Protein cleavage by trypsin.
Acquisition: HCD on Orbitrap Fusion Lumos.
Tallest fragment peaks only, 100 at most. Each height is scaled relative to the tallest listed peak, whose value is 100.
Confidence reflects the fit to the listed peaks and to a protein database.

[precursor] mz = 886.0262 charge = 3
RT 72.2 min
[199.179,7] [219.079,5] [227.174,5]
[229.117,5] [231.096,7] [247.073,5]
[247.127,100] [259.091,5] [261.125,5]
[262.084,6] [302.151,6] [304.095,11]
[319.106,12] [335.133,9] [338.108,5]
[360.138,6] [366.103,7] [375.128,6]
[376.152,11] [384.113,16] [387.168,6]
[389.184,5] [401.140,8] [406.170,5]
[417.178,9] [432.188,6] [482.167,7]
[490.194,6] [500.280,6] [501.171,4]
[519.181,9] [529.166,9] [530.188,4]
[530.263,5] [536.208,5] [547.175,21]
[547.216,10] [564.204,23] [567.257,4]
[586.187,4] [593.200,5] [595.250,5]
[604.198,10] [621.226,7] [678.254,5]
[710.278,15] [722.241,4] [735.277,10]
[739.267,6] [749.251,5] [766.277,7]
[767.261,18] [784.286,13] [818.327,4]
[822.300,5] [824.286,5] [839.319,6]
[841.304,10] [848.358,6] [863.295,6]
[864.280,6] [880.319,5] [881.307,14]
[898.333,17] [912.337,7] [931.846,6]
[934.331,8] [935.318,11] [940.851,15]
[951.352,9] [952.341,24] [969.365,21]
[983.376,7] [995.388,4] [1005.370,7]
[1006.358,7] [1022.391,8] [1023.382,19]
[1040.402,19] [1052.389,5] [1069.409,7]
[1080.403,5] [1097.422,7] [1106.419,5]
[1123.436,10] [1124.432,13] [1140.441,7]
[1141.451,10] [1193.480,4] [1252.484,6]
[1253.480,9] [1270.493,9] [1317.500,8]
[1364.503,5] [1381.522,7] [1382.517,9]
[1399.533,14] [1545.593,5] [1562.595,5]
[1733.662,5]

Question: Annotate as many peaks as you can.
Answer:
ion	m/z
y2 +LD	247.127
b5	401.140
b6 +Y	564.204
b7 +G	621.226
b8 +Y	784.286
b9 +N	898.333
b10 +A	969.365
b11 +A	1040.402
b12 +T	1141.451
b13 +E	1270.493
b14 +E	1399.533
b15 +Y	1562.595
b17 +GN	1733.662
y2-H2O	229.117
y5-H2O	530.263
b5-NH3	384.113
b6-NH3	547.175
b7-NH3	604.198
b8-H2O	766.277
b8-NH3	767.261
b9-H2O	880.319
b9-NH3	881.307
b10-H2O	951.352
b10-NH3	952.341
b11-H2O	1022.391
b11-NH3	1023.382
b12-H2O	1123.436
b12-NH3	1124.432
b13-H2O	1252.484
b14-H2O	1381.522
b14-NH3	1382.517
a6	536.208
internal IL-CO	199.179
internal DM-CO	219.079
internal IL	227.174
internal TE	231.096
internal DM	247.073
internal EE	259.091
internal M(+15.99)I	261.125
internal NM(+15.99)	262.084
internal MGI	302.151
internal DMG	304.095
internal GNM(+15.99)	319.106
internal GNY	335.133
internal TEE	360.138
internal M(+15.99)ID	376.152
internal GYNA	406.170
internal IDMG	417.178
internal GNM(+15.99)I	432.188
internal YGNM(+15.99)	482.167
internal NM(+15.99)ID	490.194
b13-H2O M+1	1253.480

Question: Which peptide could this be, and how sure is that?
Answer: GGDGNYGYNAATEEYGNM(+15.99)IDMGILD
P(correct): 98%

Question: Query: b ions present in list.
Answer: b5, b6, b7, b8, b9, b10, b11, b12, b13, b14, b15 and b17.